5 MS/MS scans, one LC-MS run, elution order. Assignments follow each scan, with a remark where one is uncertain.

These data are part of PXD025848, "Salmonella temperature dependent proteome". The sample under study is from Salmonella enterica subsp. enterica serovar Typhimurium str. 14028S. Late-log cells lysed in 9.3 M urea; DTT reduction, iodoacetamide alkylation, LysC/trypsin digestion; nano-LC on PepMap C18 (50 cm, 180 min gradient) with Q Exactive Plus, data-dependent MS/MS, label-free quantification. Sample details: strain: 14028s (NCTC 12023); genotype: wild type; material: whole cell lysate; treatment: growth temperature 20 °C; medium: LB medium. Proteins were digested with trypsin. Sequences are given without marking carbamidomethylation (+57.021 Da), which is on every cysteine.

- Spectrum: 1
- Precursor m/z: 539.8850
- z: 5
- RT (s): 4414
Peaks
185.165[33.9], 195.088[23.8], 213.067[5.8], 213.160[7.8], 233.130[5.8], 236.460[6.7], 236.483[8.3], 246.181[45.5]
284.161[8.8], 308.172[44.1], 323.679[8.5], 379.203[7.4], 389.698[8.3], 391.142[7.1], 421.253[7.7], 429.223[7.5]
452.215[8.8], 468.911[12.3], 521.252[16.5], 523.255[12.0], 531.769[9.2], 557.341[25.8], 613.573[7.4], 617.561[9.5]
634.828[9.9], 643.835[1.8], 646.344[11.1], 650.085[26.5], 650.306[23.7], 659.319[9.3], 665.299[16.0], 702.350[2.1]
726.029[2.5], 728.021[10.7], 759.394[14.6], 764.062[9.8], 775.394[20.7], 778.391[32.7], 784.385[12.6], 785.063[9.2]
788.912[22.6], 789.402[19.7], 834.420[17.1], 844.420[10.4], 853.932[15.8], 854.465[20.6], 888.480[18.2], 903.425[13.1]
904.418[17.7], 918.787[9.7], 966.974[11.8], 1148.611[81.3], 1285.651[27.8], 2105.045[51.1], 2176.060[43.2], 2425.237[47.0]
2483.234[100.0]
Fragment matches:
m/z 2483.234: y21+
m/z 2105.045: y17+
m/z 246.181: y2+
m/z 308.172: internal-IGH
m/z 2176.060: y18+
m/z 185.165: a2+
m/z 1285.651: y10+
m/z 195.088: internal-GH
m/z 788.912: y12++
m/z 775.394: y6+
m/z 888.480: y7+
m/z 844.420: y13-H2O++
m/z 323.679: y5++
m/z 213.160: b2+
m/z 421.253: internal-IGHL
m/z 429.223: y10+++
m/z 726.029: y18+++
m/z 702.350: y17+++
Assignment: VIGHLAN[+0.9840]GNLEYKHPYLEERDVK, 40%; alternatively VIGHLANGNLEYKHPYLEERDVK picked at isotope +1, 5%; alternatively VIGHLANGN[+0.9840]LEYKHPYLEERDVK, 5%; alternatively something unlisted, 50%
Precursor neutral mass: 2694.389 Da

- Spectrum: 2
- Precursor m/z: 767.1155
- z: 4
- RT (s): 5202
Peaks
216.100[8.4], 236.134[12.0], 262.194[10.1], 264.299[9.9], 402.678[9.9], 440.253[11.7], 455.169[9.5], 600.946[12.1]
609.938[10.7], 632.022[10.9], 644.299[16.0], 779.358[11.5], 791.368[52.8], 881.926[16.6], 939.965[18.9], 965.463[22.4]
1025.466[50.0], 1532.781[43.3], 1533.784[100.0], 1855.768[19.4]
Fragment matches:
m/z 791.368: b7+
m/z 1025.466: b9+
m/z 965.463: y8+
m/z 881.926: y15++
m/z 644.299: b6+
Assignment: DTRGDVFYAYNYAYSGKKPSNDEIYK picked at isotope +1, 60%; alternatively something unlisted, 40%
Precursor neutral mass: 3064.433 Da (M+1 peak)

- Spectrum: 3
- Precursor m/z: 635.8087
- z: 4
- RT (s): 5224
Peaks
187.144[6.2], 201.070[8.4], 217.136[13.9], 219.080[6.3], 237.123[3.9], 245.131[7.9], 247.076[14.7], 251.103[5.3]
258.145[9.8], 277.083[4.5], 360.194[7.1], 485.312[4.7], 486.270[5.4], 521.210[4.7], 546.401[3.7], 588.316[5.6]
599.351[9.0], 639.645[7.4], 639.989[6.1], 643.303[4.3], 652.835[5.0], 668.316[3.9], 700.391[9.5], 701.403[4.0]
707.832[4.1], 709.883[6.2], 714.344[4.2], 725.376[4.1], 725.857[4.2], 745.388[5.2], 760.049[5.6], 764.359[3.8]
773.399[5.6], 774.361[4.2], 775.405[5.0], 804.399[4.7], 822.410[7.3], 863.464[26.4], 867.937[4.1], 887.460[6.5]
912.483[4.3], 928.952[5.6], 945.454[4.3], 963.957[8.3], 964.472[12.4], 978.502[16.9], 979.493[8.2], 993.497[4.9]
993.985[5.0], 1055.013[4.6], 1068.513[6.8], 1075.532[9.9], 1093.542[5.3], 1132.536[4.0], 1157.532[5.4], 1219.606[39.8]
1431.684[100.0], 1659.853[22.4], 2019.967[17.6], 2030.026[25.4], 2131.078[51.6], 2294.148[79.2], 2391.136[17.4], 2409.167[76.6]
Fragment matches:
m/z 1431.684: y12+
m/z 2294.148: y19+
m/z 2409.167: y20+
m/z 2131.078: y18+
m/z 1219.606: y10+
m/z 2030.026: y17+
m/z 2391.136: y20-H2O+
m/z 247.076: b2+
m/z 258.145: y2-NH3+
m/z 219.080: a2+
m/z 486.270: internal-TRID
m/z 485.312: y4+
m/z 707.832: y12-NH3++
Assignment: MDYTLTRIDPN[+0.9840]GENDRYPLQK, 90%
Precursor neutral mass: 2539.206 Da

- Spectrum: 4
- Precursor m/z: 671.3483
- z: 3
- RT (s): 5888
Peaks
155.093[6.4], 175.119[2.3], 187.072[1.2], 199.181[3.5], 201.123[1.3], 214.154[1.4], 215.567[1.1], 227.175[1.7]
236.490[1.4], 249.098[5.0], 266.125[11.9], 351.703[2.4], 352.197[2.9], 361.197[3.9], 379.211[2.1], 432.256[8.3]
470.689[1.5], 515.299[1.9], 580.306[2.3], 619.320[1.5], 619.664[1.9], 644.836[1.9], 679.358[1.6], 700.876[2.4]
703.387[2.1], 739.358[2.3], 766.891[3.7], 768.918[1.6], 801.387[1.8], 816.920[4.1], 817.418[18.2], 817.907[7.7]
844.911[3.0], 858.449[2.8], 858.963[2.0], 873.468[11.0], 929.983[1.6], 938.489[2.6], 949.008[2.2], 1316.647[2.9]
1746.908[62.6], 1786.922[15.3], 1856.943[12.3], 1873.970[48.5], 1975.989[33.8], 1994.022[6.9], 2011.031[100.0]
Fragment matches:
m/z 1746.908: y15+
m/z 817.418: y14++
m/z 1856.943: y16-H2O+
m/z 266.125: b2+
m/z 432.256: y4+
m/z 249.098: b2-NH3+
m/z 361.197: b3-H2O+
m/z 766.891: y13++
m/z 352.197: y6++
m/z 580.306: y10++
m/z 175.119: y1+
m/z 703.387: y6+
m/z 379.211: b3+
m/z 644.836: y11++
m/z 801.387: y7-NH3+
Assignment: HQITMLEEVLDRN[+0.9840]GISR, 99%
Precursor neutral mass: 2011.023 Da

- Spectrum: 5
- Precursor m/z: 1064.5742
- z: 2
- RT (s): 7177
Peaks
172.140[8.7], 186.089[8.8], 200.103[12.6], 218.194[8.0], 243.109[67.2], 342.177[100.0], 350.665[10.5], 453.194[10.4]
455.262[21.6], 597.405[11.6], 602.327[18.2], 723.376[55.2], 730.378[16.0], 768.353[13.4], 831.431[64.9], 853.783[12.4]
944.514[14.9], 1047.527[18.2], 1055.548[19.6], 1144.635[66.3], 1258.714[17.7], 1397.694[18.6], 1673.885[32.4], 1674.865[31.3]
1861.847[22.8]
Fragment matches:
m/z 342.177: b3+
m/z 243.109: b2+
m/z 1144.635: y10+
m/z 831.431: y7+
m/z 1673.885: y15+
m/z 455.262: b4+
m/z 602.327: y5+
m/z 730.378: y6+
m/z 944.514: y8+
Assignment: [+43.0058]-AQVINTNSLSLLTQNNLNK, 40%; alternatively something unlisted, 60%
Precursor neutral mass: 2127.134 Da